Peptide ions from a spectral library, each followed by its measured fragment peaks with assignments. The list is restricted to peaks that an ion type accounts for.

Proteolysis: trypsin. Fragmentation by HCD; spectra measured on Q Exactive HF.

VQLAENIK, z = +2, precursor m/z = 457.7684
- 147.112=4 y1
- 200.139=5 a2
- 211.108=25 b2-17
- 228.134=60 b2
- 374.240=8 y3
- 399.230=21 y7-18^2+
- 428.215=14 LAEN internal
- 503.281=6 y4
- 541.294=4 b5
- 574.319=47 y5
- 687.403=100 y6
- 798.432=26 y7-17
- 815.461=6 y7
Est. probability: 0.99

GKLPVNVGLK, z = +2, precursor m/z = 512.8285
- 129.102=40 y1-18
- 147.113=3 y1
- 169.097=3 b2-17
- 186.124=51 b2
- 197.129=3 PV internal
- 270.182=9 VGL internal
- 271.212=3 a3
- 281.197=34 b3-18
- 299.208=37 b3
- 311.172=5 PVN internal
- 317.217=4 y3
- 363.728=7 y7^2+
- 410.240=4 PVNV internal
- 416.284=3 y4
- 420.271=3 y8^2+
- 467.262=3 PVNVG internal
- 530.328=6 y5
- 580.345=5 PVNVGL internal
- 629.399=4 y6
- 726.451=100 y7
- 839.535=26 y8
Est. probability: 0.99

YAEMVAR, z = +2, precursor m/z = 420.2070
- 136.076=100 imm(Y)
- 175.119=18 y1
- 207.113=36 a2
- 235.108=14 b2
- 246.155=8 y2
- 345.226=4 y3
- 476.263=14 y4
- 605.308=43 y5
- 676.344=30 y6
Est. probability: 0.99

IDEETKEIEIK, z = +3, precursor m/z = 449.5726
- 102.056=8 imm(E)
- 129.103=78 y1-18
- 130.086=46 y1-17
- 147.112=67 y1
- 201.124=25 a2
- 217.082=35 DE-28 internal
- 229.119=22 b2
- 230.148=8 TK internal
- 245.077=32 DE internal
- 260.197=86 y2
- 374.119=9 DEE internal
- 430.763=8 y7^2+
- 486.277=9 y8-18^2+
- 502.320=8 y4
- 550.794=11 y9-18^2+
- 559.799=12 y9^2+
- 608.803=10 y10-17^2+
- 617.315=100 y10^2+
- 631.369=22 y5
- 860.510=11 y7
- 989.564=10 y8
- 1087.509=10 b9
Est. probability: 0.99

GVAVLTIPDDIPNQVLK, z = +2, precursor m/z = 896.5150
- 129.102=2 a2
- 157.097=3 b2
- 228.135=24 b3
- 270.181=2 VAV internal
- 299.207=8 a4
- 327.203=15 b4
- 341.219=12 QVL internal
- 412.292=7 a5
- 439.229=5 PNQV internal
- 440.286=7 b5
- 523.324=30 b6-18
- 541.336=11 b6
- 636.410=18 b7-18
- 698.421=23 y6
- 811.504=8 y7
- 926.523=3 y8
- 1138.610=100 y10
- 1251.694=7 y11
- 1352.748=15 y12
- 1465.820=7 y13
Est. probability: 0.99

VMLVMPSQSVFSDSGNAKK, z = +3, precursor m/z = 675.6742
- 120.081=30 imm(F)
- 129.102=22 y1-18
- 147.112=15 y1
- 185.164=60 LV-28 internal
- 203.121=87 a2
- 213.160=92 LV internal
- 231.116=70 b2
- 344.200=45 b3
- 604.338=14 y6
- 726.362=100 y14^2+
- 791.881=57 y15^2+
- 806.411=37 y8
- 841.412=14 y16^2+
- 897.950=17 y17^2+
- 898.459=22 y17^2+ M+1
- 953.471=30 y9
- 973.483=15 b9
- 1139.558=12 y11
- 1451.708=18 y14
Est. probability: 0.99